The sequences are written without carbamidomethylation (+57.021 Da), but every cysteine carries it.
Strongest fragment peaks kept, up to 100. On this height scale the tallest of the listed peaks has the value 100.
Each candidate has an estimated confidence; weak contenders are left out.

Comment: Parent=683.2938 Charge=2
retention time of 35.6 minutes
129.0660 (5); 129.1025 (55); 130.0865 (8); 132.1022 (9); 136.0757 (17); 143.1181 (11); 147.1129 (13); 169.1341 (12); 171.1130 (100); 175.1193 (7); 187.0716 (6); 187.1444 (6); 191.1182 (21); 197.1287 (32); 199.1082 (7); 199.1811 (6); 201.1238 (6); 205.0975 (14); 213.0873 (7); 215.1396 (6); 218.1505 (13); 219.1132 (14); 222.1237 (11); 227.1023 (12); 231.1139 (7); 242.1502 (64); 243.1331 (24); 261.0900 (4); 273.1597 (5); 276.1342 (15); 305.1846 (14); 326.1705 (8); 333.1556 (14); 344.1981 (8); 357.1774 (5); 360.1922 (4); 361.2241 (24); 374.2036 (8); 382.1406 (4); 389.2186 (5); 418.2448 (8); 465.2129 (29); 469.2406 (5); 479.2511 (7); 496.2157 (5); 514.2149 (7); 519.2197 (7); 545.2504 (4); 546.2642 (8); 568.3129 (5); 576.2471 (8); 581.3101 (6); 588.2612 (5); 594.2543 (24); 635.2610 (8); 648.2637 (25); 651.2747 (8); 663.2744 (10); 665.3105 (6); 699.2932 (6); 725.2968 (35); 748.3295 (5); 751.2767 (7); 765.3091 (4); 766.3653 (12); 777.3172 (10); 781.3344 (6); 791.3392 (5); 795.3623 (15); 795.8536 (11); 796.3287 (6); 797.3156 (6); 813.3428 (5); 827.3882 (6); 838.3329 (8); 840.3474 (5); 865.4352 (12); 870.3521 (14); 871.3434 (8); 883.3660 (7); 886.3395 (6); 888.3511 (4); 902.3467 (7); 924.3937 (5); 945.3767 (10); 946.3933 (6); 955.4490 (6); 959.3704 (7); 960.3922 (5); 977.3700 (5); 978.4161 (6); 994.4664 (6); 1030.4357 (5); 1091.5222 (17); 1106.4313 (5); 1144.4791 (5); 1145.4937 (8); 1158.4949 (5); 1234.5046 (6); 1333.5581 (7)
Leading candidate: unknown
Measured neutral mass: 1364.573 Da

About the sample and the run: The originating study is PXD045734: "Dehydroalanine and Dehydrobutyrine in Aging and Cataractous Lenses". Origin (species): Homo sapiens. Experimental condition: material: lens fiber cells; extract: urea-insoluble fraction. Peptides were generated by digestion with trypsin. The measurements used Q Exactive as the mass spectrometer and HCD for fragmentation.